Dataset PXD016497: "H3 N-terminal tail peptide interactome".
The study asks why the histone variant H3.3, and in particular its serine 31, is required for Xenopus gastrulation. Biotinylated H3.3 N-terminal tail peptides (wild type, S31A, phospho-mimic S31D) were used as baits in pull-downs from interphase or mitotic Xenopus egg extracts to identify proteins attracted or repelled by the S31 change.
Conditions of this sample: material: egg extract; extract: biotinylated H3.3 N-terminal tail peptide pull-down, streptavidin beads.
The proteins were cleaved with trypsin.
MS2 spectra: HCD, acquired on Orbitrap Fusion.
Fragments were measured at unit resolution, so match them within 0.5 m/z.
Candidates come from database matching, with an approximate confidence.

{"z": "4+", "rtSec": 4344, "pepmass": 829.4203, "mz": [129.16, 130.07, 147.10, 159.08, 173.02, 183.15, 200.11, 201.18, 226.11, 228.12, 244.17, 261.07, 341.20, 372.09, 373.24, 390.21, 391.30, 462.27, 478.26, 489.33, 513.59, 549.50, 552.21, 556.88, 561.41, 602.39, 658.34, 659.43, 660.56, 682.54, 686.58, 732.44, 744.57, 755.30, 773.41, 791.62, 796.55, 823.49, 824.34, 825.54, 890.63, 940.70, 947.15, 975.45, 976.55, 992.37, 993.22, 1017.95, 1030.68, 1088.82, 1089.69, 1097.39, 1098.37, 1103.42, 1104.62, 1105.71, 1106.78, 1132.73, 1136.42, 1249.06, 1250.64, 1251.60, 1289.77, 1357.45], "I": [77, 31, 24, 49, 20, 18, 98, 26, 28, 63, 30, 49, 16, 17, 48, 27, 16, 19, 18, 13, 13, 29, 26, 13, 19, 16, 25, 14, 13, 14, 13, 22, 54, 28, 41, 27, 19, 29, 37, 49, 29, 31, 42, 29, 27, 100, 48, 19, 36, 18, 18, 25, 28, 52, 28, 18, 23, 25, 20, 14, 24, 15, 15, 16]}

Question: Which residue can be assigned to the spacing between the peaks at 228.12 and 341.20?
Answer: With a residue mass of 113.08, leucine or isoleucine (L/I) matches the gap of 113.08.

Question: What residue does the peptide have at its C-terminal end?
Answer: Residue: lysine (K).

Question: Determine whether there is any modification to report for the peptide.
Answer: None.

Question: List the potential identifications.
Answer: NIIHGSDSVESANKEIALWFKDEELVENK
Match confidence: 98%

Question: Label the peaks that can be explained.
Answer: y1-18 = 129.16, y1 = 147.10, Imm-W = 159.08, a2 = 200.11, b2 = 228.12, y2 = 261.07, b3 = 341.20, y3-18 = 372.09, y3 = 390.21, b9(2+) = 462.27, b4 = 478.26, y4 = 489.33, y9(2+) = 552.21, y5 = 602.39, y19(3+) = 755.30, b15(2+) = 791.62, b8 = 824.34, y8 = 975.45, y26(3+) = 992.37, y18(2+) = 1088.82, y9 = 1103.42, y9 iso1 = 1104.62, b20(2+) = 1106.78, y10 = 1250.64, y10 iso1 = 1251.60, y22(2+) = 1289.77, b24(2+) = 1357.45